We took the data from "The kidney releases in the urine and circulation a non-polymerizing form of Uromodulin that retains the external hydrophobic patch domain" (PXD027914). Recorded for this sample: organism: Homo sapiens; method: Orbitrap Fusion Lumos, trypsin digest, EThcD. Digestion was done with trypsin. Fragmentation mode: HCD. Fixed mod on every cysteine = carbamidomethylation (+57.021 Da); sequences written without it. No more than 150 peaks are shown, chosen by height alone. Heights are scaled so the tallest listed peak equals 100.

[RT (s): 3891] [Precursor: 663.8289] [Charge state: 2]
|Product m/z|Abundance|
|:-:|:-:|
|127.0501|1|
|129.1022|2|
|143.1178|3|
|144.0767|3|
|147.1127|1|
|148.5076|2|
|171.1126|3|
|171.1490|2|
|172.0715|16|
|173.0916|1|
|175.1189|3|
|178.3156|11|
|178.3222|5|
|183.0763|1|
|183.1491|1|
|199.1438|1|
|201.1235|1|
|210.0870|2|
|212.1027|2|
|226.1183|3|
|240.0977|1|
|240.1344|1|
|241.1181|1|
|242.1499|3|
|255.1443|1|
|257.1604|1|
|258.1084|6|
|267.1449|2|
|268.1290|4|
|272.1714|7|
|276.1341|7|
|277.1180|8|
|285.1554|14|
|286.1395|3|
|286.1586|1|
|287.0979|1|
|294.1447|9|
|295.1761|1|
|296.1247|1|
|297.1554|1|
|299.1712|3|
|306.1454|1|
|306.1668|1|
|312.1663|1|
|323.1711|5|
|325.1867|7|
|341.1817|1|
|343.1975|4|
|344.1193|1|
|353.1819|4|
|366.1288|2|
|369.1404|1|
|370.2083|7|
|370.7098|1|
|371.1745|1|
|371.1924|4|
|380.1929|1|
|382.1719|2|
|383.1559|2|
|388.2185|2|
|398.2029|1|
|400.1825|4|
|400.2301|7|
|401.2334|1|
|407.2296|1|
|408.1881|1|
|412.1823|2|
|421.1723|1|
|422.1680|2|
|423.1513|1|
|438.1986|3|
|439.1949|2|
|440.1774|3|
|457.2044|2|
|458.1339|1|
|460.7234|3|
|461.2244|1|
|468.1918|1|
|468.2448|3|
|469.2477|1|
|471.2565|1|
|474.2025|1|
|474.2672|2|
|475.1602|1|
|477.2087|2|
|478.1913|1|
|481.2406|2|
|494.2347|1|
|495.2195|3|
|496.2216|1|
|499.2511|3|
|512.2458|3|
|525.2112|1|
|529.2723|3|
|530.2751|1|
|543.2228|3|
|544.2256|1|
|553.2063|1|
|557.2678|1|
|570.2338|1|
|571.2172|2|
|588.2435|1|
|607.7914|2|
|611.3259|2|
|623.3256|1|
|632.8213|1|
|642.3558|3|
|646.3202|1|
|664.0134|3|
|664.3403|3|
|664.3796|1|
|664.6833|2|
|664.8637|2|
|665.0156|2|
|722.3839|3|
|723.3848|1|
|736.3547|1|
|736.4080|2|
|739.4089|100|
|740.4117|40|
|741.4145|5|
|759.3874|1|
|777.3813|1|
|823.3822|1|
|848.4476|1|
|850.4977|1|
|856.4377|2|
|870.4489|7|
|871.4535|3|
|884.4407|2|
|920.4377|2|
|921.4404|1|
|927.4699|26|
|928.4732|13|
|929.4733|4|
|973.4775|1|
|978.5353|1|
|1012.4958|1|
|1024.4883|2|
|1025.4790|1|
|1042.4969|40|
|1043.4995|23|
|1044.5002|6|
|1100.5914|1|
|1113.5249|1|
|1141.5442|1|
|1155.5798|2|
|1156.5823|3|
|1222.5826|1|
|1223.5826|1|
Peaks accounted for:
175.1189 y1
272.1714 y2
400.2301 y3
529.2723 y4
642.3558 y5
739.4089 y6
370.2083 y6²⁺
870.4489 y7
927.4699 y8
1042.4969 y9
1155.5798 y10
172.0715 b2
285.1554 b3
400.1825 b4
457.2044 b5
588.2435 b6
255.1443 y2-NH3
512.2458 y4-NH3
722.3839 y6-NH3
1024.4883 y9-H2O
1025.4790 y9-NH3
267.1449 b3-H2O
268.1290 b3-NH3
382.1719 b4-H2O
383.1559 b4-NH3
439.1949 b5-H2O
440.1774 b5-NH3
570.2338 b6-H2O
571.2172 b6-NH3
144.0767 a2
257.1604 a3
143.1178 int. GL-CO
171.1126 int. GL
226.1183 int. QP
240.0977 int. EQ-H2O
258.1084 int. EQ
286.1395 int. GLD
353.1819 int. LEQ-H2O
371.1924 int. LEQ
468.2448 int. PLEQ
286.1586 b3 M+1
370.7098 y6²⁺ M+1
401.2334 y3 M+1
469.2477 int. PLEQ M+1
530.2751 y4 M+1
723.3848 y6-NH3 M+1
740.4117 y6 M+1
741.4145 y6 M+2
871.4535 y7 M+1
928.4732 y8 M+1
929.4733 y8 M+2
1043.4995 y9 M+1
1044.5002 y9 M+2
1156.5823 y10 M+1
ID: NGLDGMPLEQPR
Estimated probability: 99%
Precursor mass error: +2.6 ppm
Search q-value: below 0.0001
Neutral mass: 1325.643 Da
Order taken from the database: N1-G2